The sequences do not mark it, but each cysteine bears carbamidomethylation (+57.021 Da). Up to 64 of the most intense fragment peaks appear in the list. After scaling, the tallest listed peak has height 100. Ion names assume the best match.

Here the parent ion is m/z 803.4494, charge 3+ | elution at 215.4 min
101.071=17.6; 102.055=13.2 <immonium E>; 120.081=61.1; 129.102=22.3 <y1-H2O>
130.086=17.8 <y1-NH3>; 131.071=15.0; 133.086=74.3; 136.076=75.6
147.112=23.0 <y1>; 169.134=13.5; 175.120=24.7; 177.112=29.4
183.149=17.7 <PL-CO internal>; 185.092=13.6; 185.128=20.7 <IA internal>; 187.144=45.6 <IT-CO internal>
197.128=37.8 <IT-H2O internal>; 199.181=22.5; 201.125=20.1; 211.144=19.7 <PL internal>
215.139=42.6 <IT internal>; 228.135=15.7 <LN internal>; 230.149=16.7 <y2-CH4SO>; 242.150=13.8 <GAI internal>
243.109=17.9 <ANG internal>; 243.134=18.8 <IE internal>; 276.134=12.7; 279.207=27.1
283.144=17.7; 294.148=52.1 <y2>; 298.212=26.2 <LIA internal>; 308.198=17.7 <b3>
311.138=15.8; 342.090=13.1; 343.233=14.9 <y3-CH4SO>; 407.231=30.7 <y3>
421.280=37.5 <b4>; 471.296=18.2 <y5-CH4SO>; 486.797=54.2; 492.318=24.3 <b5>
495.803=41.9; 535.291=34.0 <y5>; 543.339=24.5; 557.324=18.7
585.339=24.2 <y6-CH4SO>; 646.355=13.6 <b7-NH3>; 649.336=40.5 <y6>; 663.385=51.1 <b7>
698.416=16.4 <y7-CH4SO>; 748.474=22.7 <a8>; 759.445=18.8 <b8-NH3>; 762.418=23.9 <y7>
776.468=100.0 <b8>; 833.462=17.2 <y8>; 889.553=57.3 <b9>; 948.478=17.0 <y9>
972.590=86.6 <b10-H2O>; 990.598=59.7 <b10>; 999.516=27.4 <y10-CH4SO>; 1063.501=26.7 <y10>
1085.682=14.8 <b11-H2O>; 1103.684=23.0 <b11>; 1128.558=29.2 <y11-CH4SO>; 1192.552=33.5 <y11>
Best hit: PPLIANGLITLIEDDALNGAIM[Oxidation]K
Reliability: high, 99%
Modifications: oxidation on M22
Matched intensity: 69%
Source protein: 15-hydroxyprostaglandin dehydrogenase [NAD(+)] (HPGD, P15428)
Residues: 222-244
Species: Homo sapiens
Order not fixed by the main ion series: P1-L3, N6-G7, G19-A20

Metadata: The origin of the sample is Homo sapiens. Sample conditions: material: breast tumour tissue (FFPE) spiked with super-SILAC mix. Fragmentation = HCD.